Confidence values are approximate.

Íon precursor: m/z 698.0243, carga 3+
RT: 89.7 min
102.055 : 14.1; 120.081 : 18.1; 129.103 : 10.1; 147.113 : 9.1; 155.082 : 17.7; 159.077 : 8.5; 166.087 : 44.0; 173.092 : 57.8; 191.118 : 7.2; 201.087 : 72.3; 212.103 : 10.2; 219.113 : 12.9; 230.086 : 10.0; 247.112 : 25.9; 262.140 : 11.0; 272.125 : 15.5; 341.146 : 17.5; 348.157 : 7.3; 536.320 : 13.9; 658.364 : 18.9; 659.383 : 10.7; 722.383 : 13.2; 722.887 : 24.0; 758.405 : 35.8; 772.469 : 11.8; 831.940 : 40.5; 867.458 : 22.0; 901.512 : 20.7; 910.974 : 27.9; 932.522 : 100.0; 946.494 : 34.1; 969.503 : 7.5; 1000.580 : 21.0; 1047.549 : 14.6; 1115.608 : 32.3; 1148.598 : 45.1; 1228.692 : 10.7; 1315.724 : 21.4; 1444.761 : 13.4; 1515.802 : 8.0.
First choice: AEASAFAESIDVELRQIDK, probability 0.99
Formula: C90H146N24O33 | Calculated monoisotopic mass: 2091.0484 Da | Precursor mass error: +1.3 ppm | Share of listed intensity explained: 67% | Cleavages seen: 15 of 18 | Order taken from the database: A1-E2, R15-I17
Peak identities:
102.055  imm E
120.081  imm F
129.103  y1-18
147.113  y1
159.077  internal AS
173.092  a2
191.118  internal AF-28
201.087  b2
219.113  internal AF
262.140  y2
272.125  b3
341.146  b4-18
348.157  internal FAE
658.364  y11^2+
659.383  y5
722.887  y12^2+
758.405  y13^2+
772.469  y6
831.940  y14^2+
867.458  y15^2+
901.512  y7
910.974  y16^2+
946.494  y17^2+
1000.580  y8
1115.608  y9
1228.692  y10
1315.724  y11
1444.761  y12
1515.802  y13

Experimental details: Derived from Homo sapiens. Sample conditions: material: saliva; clinical group: healthy. The protease here was trypsin. The fragmentation method was HCD.